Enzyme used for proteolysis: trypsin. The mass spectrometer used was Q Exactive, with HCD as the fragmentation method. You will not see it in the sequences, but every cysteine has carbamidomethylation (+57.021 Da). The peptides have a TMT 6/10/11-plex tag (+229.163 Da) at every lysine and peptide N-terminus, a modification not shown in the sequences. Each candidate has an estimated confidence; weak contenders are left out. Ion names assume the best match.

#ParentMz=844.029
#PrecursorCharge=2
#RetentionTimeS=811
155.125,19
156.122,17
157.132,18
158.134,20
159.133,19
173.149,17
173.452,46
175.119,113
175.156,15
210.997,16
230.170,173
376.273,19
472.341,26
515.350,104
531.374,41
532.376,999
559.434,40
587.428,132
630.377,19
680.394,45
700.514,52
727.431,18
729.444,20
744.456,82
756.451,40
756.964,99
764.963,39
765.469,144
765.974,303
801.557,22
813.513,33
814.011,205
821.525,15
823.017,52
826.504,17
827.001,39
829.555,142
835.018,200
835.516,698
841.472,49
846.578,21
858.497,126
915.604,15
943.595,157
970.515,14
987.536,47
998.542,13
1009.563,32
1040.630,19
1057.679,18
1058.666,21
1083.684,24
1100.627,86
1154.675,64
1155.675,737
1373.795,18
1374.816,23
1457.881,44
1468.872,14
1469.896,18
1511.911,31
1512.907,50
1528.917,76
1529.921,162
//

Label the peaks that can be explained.
175.12 y1 | 532.38 y2 | 744.46 y4 | 858.50 y5 | 987.54 y6 | 1100.63 y7 | 587.43 b1 | 700.51 b2 | 829.56 b3 | 943.60 b4 | 1155.68 b6 | 756.96 b7^2 | 515.35 y2-NH3 | 630.38 y3-NH3 | 727.43 y4-NH3 | 841.47 y5-NH3 | 970.52 y6-NH3 | 559.43 a1 | 801.56 a3 | 915.60 a4 | 835.02 p-H2O^2 | 835.52 p-NH3^2 | 230.17 whole tag

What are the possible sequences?
KLENPDKR
Match confidence: fairly high, 95%

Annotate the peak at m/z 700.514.
m/z 700.514 is assigned as b2, that is, the first 2 residues (KL), charge 1+.

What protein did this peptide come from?
Probable mitochondrial-processing peptidase subunit beta, mitochondrial (MPPbeta, Q42290), residues 67 to 74; it is shared, with other genes numbering 1.

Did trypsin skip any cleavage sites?
2; cleavage was missed after K1 and K7.